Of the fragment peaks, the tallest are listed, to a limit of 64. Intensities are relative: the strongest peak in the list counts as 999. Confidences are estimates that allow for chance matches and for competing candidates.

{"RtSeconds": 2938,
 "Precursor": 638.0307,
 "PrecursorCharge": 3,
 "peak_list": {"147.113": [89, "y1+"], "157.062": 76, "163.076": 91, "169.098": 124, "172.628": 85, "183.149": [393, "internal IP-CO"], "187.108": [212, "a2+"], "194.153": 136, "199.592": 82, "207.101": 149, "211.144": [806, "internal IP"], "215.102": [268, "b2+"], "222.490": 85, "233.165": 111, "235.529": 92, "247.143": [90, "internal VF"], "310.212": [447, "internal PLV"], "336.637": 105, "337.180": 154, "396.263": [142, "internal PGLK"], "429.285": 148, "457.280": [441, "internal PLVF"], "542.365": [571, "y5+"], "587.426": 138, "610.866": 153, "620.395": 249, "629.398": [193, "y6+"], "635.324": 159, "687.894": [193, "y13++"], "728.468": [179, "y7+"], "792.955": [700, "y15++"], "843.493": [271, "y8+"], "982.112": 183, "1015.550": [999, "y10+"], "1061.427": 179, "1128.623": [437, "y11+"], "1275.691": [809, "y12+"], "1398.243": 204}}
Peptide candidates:
- VDIPLVFIGDDVSPGLKK [very strong, 99%]
Modified residues: none | Elemental formula: C89H146N20O26 | Theoretical neutral mass: 1911.0717 Da | Precursor error: -0.8 ppm | Share of listed intensity explained: 73% | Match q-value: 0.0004

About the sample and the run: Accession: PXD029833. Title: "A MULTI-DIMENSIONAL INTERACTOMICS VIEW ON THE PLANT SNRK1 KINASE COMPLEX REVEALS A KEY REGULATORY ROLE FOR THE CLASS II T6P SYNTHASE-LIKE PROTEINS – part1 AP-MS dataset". Material from Arabidopsis thaliana was analysed. Proteins were digested with trypsin.